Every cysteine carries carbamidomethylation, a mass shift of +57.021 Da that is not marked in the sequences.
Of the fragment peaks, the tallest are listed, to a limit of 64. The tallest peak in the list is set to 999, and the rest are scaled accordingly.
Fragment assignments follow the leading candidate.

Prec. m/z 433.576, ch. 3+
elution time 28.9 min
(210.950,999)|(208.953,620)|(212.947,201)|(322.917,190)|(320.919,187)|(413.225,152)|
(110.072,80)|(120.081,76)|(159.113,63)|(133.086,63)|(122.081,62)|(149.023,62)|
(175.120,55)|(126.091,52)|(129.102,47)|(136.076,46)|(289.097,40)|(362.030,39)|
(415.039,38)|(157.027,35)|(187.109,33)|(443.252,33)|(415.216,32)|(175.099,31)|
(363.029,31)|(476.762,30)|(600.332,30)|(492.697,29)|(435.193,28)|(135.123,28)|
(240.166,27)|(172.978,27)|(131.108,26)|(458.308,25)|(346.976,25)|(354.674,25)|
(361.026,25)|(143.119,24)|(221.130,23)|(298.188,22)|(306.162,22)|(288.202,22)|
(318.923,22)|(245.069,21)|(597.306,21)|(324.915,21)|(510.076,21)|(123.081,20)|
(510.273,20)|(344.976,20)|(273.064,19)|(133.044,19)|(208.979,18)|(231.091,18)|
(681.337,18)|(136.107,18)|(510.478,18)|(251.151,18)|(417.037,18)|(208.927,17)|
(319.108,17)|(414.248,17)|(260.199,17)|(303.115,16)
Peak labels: none
Leading candidate: unknown

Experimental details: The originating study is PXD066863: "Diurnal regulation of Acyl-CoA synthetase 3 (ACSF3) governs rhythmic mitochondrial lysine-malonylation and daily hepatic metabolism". Species sampled: Mus musculus. Recorded for this sample: material: liver; genotype: Acsf3 knockdown (sh-Acsf3); time: 21 hour; extract: anti-malonyl-lysine antibody enrichment; spike-in: heavy SILAC liver reference mix. The protease used was trypsin. Run on Orbitrap Exploris 480, fragmented with HCD.